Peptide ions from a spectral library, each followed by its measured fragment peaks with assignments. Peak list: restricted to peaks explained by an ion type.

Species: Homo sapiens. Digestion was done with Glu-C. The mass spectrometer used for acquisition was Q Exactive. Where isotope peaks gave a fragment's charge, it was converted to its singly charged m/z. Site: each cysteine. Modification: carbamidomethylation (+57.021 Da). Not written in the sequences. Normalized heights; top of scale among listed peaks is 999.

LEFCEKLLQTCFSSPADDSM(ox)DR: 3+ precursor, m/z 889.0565
mz:215.139 int:175 "a2"
mz:242.150 int:35 "internal LQ"
mz:243.134 int:261 "b2"
mz:262.085 int:82 "internal TC"
mz:280.111 int:43 "internal FC-CO"
mz:290.080 int:33 "internal CE"
mz:308.106 int:66 "internal FC"
mz:390.203 int:38 "b3"
mz:437.149 int:38 "internal EFC"
mz:460.215 int:64 "y4-CH4SO"
mz:524.212 int:125 "y4"
mz:575.240 int:70 "y5-CH4SO"
mz:639.240 int:109 "y5"
mz:679.275 int:47 "b5"
mz:690.267 int:42 "y6-CH4SO"
mz:754.266 int:135 "y6"
mz:761.306 int:36 "y7-CH4SO"
mz:807.370 int:54 "b6"
mz:825.303 int:140 "y7"
mz:858.358 int:490 "y8-CH4SO"
mz:902.441 int:66 "b7-H2O"
mz:904.341 int:37 "y8-H2O"
mz:920.456 int:154 "b7"
mz:922.356 int:999 "y8"
mz:945.389 int:153 "y9-CH4SO"
mz:1009.388 int:280 "y9"
mz:1032.421 int:194 "y10-CH4SO"
mz:1033.535 int:147 "b8"
mz:1096.419 int:313 "y10"
mz:1161.598 int:76 "b9"
mz:1179.490 int:133 "y11-CH4SO"
mz:1243.487 int:154 "y11"
mz:1339.517 int:35 "y12-CH4SO"
mz:1403.509 int:34 "y12"
mz:1440.566 int:38 "y13-CH4SO"
mz:2423.026 int:39 "y20"
Reliability: near certain

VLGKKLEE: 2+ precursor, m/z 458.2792
mz:72.081 int:794 "imm V"
mz:84.045 int:162 "imm E-H2O"
mz:84.081 int:311 "imm K-NH3"
mz:86.097 int:999 "imm L/I"
mz:101.108 int:18 "imm K"
mz:102.055 int:127 "imm E"
mz:130.050 int:74 "y1-H2O"
mz:143.118 int:54 "internal LG-CO"
mz:148.060 int:185 "y1"
mz:171.112 int:19 "internal LG"
mz:185.165 int:605 "a2"
mz:186.123 int:115 "internal GK"
mz:213.159 int:121 "b2"
mz:259.092 int:33 "y2-H2O"
mz:299.207 int:29 "internal LGK"
mz:314.218 int:36 "internal GKK"
mz:427.302 int:106 "internal LGKK"
mz:518.280 int:68 "y4"
mz:646.377 int:18 "y5"
mz:685.386 int:18 "y6-H2O"
mz:703.397 int:385 "y6"
mz:816.482 int:468 "y7"
mz:915.548 int:192 "precursor"
Reliability: near certain

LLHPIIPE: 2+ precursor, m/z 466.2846
mz:70.066 int:901 "imm P"
mz:84.045 int:41 "imm E-H2O"
mz:86.097 int:513 "imm L/I"
mz:102.055 int:38 "imm E"
mz:110.072 int:240 "imm H"
mz:130.050 int:12 "y1-H2O"
mz:148.061 int:47 "y1"
mz:183.149 int:30 "internal PI-CO"
mz:199.181 int:17 "a2"
mz:211.144 int:69 "internal PI"
mz:227.103 int:47 "y2-H2O"
mz:235.119 int:50 "internal HP"
mz:245.113 int:999 "y2"
mz:251.150 int:14 "internal LH"
mz:324.228 int:48 "internal PII"
mz:346.224 int:57 "b3-H2O"
mz:348.203 int:49 "internal LHP"
mz:364.234 int:495 "b3"
mz:433.294 int:22 "a4"
mz:443.277 int:15 "b4-H2O"
mz:461.287 int:87 "b4"
mz:546.377 int:97 "a5"
mz:574.372 int:168 "b5"
mz:659.461 int:48 "a6"
mz:687.456 int:93 "b6"
Reliability: near certain

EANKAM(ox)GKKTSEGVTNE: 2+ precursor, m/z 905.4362
mz:201.087 int:24 "b2"
mz:245.077 int:27 "y2-NH3"
mz:262.103 int:75 "y2"
mz:297.119 int:34 "b3-H2O"
mz:315.130 int:30 "b3"
mz:346.124 int:41 "y3-NH3"
mz:363.150 int:117 "y3"
mz:443.225 int:38 "b4"
mz:496.250 int:106 "b5-H2O"
mz:514.261 int:65 "b5"
mz:597.301 int:30 "b6-CH4SO"
mz:661.294 int:40 "b6"
mz:846.415 int:29 "b8"
mz:964.457 int:56 "y9"
mz:1149.574 int:68 "y11"
mz:1227.634 int:25 "b12-CH4SO"
mz:1232.608 int:44 "y12-CH4SO"
mz:1291.628 int:25 "b12"
mz:1296.612 int:47 "y12"
mz:1303.649 int:62 "y13-CH4SO"
mz:1367.647 int:72 "y13"
mz:1383.721 int:171 "b14-CH4SO"
mz:1419.722 int:61 "a14"
mz:1429.711 int:169 "b14-H2O"
mz:1447.722 int:253 "b14"
mz:1484.769 int:89 "b15-CH4SO"
mz:1495.739 int:45 "y14"
mz:1530.759 int:118 "b15-H2O"
mz:1548.770 int:120 "b15"
mz:1598.809 int:69 "b16-CH4SO"
mz:1609.784 int:41 "y15"
mz:1616.817 int:28 "y16-CH4SO"
mz:1645.791 int:89 "b16-NH3"
mz:1662.808 int:172 "b16"
mz:1680.822 int:63 "y16"
mz:1809.864 int:999 "precursor"
Reliability: near certain

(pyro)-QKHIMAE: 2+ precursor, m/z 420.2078
mz:84.045 int:206 "a1"
mz:84.081 int:205 "imm K-NH3"
mz:86.097 int:290 "imm L/I"
mz:102.055 int:279 "imm E"
mz:104.053 int:276 "imm M"
mz:110.072 int:165 "imm H"
mz:130.050 int:252 "y1-H2O"
mz:148.060 int:999 "y1"
mz:175.090 int:29 "internal MA-CO"
mz:201.087 int:75 "y2-H2O"
mz:203.085 int:62 "internal MA"
mz:219.098 int:347 "y2"
mz:222.124 int:26 "b2-H2O"
mz:223.155 int:36 "internal HI-CO"
mz:240.134 int:31 "b2"
mz:251.150 int:45 "internal HI"
mz:346.681 int:24 "b6 2+"
mz:350.138 int:29 "y3"
mz:359.183 int:145 "b3-H2O"
mz:377.193 int:74 "b3"
mz:411.203 int:32 "precursor-H2O 2+"
mz:462.282 int:79 "a4"
mz:490.277 int:254 "b4"
mz:593.322 int:56 "a5"
mz:621.319 int:165 "b5"
mz:664.361 int:145 "a6"
mz:692.356 int:120 "b6"
mz:839.408 int:404 "precursor"
Reliability: very likely